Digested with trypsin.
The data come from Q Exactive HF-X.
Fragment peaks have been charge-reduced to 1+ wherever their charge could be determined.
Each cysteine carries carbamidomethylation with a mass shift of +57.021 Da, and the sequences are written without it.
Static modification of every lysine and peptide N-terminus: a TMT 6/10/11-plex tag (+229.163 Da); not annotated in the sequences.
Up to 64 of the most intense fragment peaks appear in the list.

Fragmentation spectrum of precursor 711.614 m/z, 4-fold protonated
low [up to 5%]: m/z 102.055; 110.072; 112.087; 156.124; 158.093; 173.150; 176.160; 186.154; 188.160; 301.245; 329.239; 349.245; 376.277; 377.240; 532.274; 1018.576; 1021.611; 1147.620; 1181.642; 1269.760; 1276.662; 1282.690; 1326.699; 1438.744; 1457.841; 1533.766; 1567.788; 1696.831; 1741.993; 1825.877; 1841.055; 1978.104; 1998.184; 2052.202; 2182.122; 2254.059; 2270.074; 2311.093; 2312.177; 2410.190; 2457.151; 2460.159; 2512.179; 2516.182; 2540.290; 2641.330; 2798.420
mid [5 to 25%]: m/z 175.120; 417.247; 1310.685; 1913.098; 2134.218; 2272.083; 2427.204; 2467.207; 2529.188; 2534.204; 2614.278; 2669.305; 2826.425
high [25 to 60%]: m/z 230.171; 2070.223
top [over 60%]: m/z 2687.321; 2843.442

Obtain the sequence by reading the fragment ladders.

Precursor: m/z 711.614; charge: 4+; neutral mass: 2842.427 Da.

y ions: C-terminus first, starting mass water plus a proton (19.018):
y1 175.120: +156.102 = R
y3 417.247: +242.127 = possibly E + L/I
y4 532.274: +115.027 = D
y6 1018.576: +486.302 = possibly E + K(+229.16)
y7 1147.620: +129.044 = E
y8 1276.662: +129.042 = E
y10 1533.766: +257.104 = possibly A + W, or E + Q
y? 2410.190: +876.424 = residues left unassigned
y? 2467.207: +57.017 = G
Whole peptide (MH+) minus the last y ion: 376.23 = F with the terminal +229.16

For the b series, read from the N-terminus and start from a proton (1.007):
b1 377.240: +376.233 = F with the terminal +229.16
b? 1021.611: +644.371 = residues left unassigned
b? 1181.642: +160.031 = C(+57.02)
b? 1310.685: +129.043 = E
b? 1438.744: +128.059 = Q
b? 1567.788: +129.044 = E
b? 1696.831: +129.043 = E
b? 1825.877: +129.046 = E
b? 2312.177: +486.300 = possibly E + K(+229.16)
b? 2427.204: +115.027 = D
b? 2540.290: +113.086 = L/I
Gap from the last b ion to MH+ - H2O: 285.13 = possibly E + R, or V + W

b 1021.611 plus y 2410.190 differs from the neutral mass plus two protons by 587.36 = residues left unassigned
b 2540.290 plus y 175.120 differs from the neutral mass plus two protons by 129.03 = E

Result: FG[587.36 Da]CEQEEE[486.300 Da]DLER, incomplete where a mass is shown. I and L are not distinguished.

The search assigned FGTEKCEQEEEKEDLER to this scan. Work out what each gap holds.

- TEK[+229.1629]: calculated 587.348, observed 587.36
- K[+229.1629]E: calculated 486.300, observed 486.300
The whole peptide comes to 2842.426 Da, against 2842.427 measured.

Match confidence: 99%
Assignments:
102.055 → imm. E
112.087 → imm. R-NH3
158.093 → y1-NH3
175.120 → y1
230.171 → intact tag
349.245 → a1
377.240 → b1
417.247 → y3
532.274 → y4
1018.576 → y6
1021.611 → b5
1147.620 → y7
1181.642 → b6
1276.662 → y8
1282.690 → a7
1310.685 → b7
1438.744 → b8
1533.766 → y10
1567.788 → b9
1696.831 → b10
1825.877 → b11
2312.177 → b13
2410.190 → y15
2427.204 → b14
2467.207 → y16
2540.290 → b15
2843.442 → precursor